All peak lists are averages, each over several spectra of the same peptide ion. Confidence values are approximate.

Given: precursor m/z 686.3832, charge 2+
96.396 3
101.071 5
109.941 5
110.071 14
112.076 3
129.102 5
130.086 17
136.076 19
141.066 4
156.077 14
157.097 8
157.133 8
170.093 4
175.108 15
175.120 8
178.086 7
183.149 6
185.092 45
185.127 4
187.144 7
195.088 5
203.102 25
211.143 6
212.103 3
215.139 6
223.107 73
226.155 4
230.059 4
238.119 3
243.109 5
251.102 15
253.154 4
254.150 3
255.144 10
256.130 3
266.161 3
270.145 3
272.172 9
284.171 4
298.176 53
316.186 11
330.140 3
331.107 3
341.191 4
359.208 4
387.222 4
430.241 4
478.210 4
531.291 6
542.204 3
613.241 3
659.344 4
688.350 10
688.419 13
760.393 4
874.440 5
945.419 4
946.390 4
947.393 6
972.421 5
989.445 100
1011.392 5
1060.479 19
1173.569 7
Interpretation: TTLAPKTQTASPR - confident
PTMs: none | Backbone bonds with an ion: 10 of 12 | Order not shown by the fragments: P5-K6
Ion assignments:
  101.071 immonium Q
  175.108 a2+
  175.120 y1+
  185.092 b2-H2O+
  203.102 b2+
  238.119 internal ASP-H2O
  255.144 y2-NH3+
  256.130 internal ASP
  272.172 y2+
  298.176 b3-H2O+
  316.186 b3+
  341.191 y3-H2O+
  359.208 y3+
  387.222 b4+
  430.241 y4+
  531.291 y5+
  659.344 y6+
  760.393 y7+

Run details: The sample originates from Escherichia coli. Fragmentation was done with HCD.